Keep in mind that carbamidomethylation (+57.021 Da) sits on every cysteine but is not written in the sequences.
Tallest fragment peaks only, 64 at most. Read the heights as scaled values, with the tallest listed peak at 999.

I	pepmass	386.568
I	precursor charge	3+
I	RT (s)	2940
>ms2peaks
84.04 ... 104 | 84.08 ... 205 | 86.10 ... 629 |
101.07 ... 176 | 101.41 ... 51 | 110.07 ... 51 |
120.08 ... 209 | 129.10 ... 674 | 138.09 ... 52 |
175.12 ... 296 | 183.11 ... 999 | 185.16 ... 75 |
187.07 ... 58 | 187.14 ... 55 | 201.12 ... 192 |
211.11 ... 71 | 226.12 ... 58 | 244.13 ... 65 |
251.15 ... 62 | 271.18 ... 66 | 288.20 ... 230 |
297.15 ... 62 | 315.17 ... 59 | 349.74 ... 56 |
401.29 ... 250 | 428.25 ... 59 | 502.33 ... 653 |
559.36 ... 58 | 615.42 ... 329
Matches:
1) EVADKITIIR, confident, 99%
Modified residues: none; Formula: C51H92N14O16; Calculated monoisotopic mass: 1156.6816 Da; Intensity explained: 55%; Bonds covered: 5 of 9; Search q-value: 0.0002; Protein match: ABC transporter ATP-binding protein (NMQ05_06235, A0ACD4B9D9); Position in protein: 204-213; Neutral mass: 1156.682 Da; Order taken from the database: E1-K5
Fragment matches: 502.33 is y4; 86.10 is L/I immonium; 615.42 is y5; 175.12 is y1; 401.29 is y3; 288.20 is y2; 84.08 is K-NH3 immonium; 201.12 is a2; 84.04 is E-H2O immonium; 211.11 is b2-H2O; 271.18 is y2-NH3; 244.13 is DK internal; 428.25 is ADKI internal; 315.17 is ADK internal; 187.07 is AD internal

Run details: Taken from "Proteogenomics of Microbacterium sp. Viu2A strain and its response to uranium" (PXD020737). The analysed material came from Microbacterium sp. Experimental condition: strain: Viu2A. Protein digestion was performed with trypsin. Spectra were acquired on Q Exactive HF.